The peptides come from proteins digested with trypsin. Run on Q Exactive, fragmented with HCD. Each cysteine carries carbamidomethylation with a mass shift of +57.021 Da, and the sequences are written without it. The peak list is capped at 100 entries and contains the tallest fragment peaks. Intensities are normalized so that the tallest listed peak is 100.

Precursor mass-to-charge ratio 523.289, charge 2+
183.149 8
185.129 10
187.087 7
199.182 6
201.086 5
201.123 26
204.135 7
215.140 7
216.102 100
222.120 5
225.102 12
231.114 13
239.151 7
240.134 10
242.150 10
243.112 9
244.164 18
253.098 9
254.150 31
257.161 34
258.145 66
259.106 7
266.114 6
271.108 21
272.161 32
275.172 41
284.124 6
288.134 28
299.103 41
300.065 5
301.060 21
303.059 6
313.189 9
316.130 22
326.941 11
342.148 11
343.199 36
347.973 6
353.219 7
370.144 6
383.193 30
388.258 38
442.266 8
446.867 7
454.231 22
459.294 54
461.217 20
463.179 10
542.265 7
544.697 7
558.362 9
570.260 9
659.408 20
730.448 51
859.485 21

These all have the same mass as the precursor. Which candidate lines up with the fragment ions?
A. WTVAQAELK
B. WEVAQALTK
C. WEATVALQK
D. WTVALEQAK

Selected: C, WEATVALQK. Matched b and y ions stand at 2 for A, 3 for B, 8 for C and 2 for D.

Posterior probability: 99%
Fragment ions: 254.150 [int ATV-H2O]; 257.161 [y2-H2O]; 258.145 [y2-NH3]; 272.161 [int ATV]; 275.172 [y2]; 288.134 [a2]; 313.189 [int ALQ]; 316.130 [b2]; 343.199 [int ATVA]; 388.258 [y3]; 442.266 [y4-NH3]; 459.294 [y4]; 558.362 [y5]; 659.408 [y6]; 730.448 [y7]; 859.485 [y8]